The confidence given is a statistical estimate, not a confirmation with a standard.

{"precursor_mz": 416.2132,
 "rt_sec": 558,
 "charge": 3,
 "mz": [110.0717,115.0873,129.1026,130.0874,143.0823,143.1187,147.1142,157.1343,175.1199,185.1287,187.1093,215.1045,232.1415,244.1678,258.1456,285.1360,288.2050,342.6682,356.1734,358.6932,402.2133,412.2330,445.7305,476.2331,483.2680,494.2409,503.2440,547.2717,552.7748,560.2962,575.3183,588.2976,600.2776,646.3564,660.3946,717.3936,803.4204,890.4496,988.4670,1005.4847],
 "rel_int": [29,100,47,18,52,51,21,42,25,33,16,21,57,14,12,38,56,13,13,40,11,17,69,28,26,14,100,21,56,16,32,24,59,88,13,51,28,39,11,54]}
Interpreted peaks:
147.11,y1 +K
803.42,y6
402.21,y6++
890.45,y7 +S
445.73,y7++
1005.48,y8 +D
503.24,y8++
552.77,y9++ +V
588.30,y10++ +A
143.08,b2 +AA
129.10,y1-H2O
130.09,y1-NH3
258.15,y2-NH3
494.24,y8-H2O++
115.09,a2
187.11,internal VD-CO
215.10,internal VD
Leading candidate: AAVDSGWREQK (99%)
Theoretical neutral mass: 1245.6102 Da; Precursor mass error: +6.1 ppm; Explained intensity: 47%; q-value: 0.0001; Protein match: Electron transfer flavoprotein subunit alpha (DEACI_0460, A0A8S0WVS4); Residues: 243-253; Species: Acididesulfobacillus acetoxydans; Precursor neutral mass: 1245.618 Da; Order not shown by the fragments: G6-Q10

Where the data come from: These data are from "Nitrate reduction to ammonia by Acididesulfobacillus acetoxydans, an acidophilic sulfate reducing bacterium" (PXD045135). Sample from Acididesulfobacillus acetoxydans. Conditions of this sample: strain: DSM 29876; material: cells; medium: anoxic basal medium with glycerol and yeast extract; time: mid-exponential phase; treatment: sulfate as electron acceptor (20 mM sulfate). Peptides were generated by digestion with trypsin. Fragmentation: HCD; instrument: Orbitrap Exploris 480.